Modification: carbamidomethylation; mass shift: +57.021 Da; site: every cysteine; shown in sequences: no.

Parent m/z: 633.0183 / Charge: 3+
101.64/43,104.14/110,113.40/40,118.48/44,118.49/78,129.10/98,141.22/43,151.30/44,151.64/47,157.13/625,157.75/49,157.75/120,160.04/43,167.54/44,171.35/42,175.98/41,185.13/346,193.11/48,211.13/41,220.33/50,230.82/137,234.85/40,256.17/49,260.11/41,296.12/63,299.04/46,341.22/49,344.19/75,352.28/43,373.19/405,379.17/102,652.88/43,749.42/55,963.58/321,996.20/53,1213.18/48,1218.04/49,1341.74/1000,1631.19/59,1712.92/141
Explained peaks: y3 = 341.22; y10 = 963.58; y14 = 1341.74; y16++ = 749.42; y19 = 1712.92; b2 = 185.13; b3 = 256.17; y1-H2O = 129.10; a2 = 157.13; internal-PGSH = 379.17
Assignment: ALAGSGVPGSHPAAVAGRPPK
ID confidence: highly likely, 90%
Mass error: +0.0 ppm
Explained intensity: 58%
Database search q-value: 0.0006
From protein: RNA exonuclease 4 (Rexo4, Q6PAQ4)
Position in protein: 55-75
Order taken from the database: A1-L2, G4-S5, G6-V7, P8-H11, P12-R18, P19-K21

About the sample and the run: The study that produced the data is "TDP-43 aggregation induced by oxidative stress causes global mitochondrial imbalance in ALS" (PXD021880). Source species: Mus musculus. The sample was digested using trypsin. Acquired on Q Exactive HF. Note that fragments of known charge are reported as if singly charged.